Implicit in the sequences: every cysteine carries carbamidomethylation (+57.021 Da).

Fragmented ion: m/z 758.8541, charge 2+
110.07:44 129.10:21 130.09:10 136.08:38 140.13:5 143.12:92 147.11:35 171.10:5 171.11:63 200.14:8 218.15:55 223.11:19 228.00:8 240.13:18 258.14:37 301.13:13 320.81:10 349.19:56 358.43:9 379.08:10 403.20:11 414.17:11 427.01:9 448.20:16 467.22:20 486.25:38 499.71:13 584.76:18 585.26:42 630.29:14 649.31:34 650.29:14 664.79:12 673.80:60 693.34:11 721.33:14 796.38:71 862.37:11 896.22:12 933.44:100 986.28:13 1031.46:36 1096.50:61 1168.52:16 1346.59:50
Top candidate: AVSYYHFYHMAK
Confidence in the match: 99%
Alternative assignments: none close
Mods: none
Chemical formula: C73H97N17O17S
Calculated monoisotopic mass: 1515.6969 Da
Error: -2.1 ppm
Matched intensity: 87%
Bonds covered: 10 of 11
Annotation: imm. H at 110.07 | y(1)-H2O at 129.10 | y(1)-NH3 at 130.09 | imm. Y at 136.08 | a(2) at 143.12 | y(1) at 147.11 | b(2) at 171.11 | y(2)-H2O at 200.14 | y(2) at 218.15 | b(3)-H2O at 240.13 | b(3) at 258.14 | int(YH) at 301.13 | y(3) at 349.19 | b(4)-H2O at 403.20 | int(SYY) at 414.17 | int(YHF) at 448.20 | y(7) 2+ at 467.22 | y(4) at 486.25 | b(9) 2+ at 584.76 | y(9) 2+ at 630.29 | y(5) at 649.31 | b(10) 2+ at 650.29 | y(10)-H2O 2+ at 664.79 | y(10) 2+ at 673.80 | a(6) at 693.34 | b(6) at 721.33 | y(6) at 796.38 | y(7) at 933.44 | b(8) at 1031.46 | y(8) at 1096.50 | b(9) at 1168.52 | y(10) at 1346.59

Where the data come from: Species: Homo sapiens. Which fragmentation method? HCD.